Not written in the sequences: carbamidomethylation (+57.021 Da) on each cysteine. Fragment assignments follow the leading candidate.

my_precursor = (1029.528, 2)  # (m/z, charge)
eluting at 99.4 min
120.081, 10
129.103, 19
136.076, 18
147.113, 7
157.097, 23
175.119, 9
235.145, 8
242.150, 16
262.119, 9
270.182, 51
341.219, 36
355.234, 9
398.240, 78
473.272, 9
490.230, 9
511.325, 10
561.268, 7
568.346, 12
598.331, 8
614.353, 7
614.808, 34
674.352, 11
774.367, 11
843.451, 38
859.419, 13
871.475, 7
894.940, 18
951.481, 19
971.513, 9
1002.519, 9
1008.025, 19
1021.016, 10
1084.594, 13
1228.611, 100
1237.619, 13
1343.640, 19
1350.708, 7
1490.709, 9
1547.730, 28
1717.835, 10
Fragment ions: imm(F) 120.081 | a1 129.103 | y1 147.113 | b1 157.097 | int. LAG 242.150 | b2 270.182 | b3 341.219 | int. LAGL 355.234 | b4 398.240 | y4 473.272 | b5 511.325 | b6 568.346 | y10 2+ 614.808 | y13 2+ 774.367 | y15 2+ 859.419 | y7 871.475 | y16 2+ 894.940 | y17 2+ 951.481 | y8 1002.519 | precursor-NH3 2+ 1021.016 | y10 1228.611 | y11 1343.640 | y12 1490.709 | y13 1547.730 | y15 1717.835
ID: [Carbamyl]-ILAGLGFDPEMQNRPTQK
ID confidence: 99%
Molecular formula: C89H144N26O28S | Calculated mass: 2057.0364 Da | Protein match: ATP-binding cassette sub-family F member 1 (ABCF1, Q8NE71) | Position in protein: 434-451 | Protein's organism: Homo sapiens | Residues whose order the peaks leave open: P9-E10, Q12-R14, P15-Q17

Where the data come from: The sample was obtained from Homo sapiens. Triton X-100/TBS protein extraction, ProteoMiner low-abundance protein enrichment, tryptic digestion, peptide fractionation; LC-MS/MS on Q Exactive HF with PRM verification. Conditions of this sample: material: bladder tissue; method: LC-MS/MS, Q Exactive HF. The protease here was trypsin. Tandem mass spectra were obtained by HCD.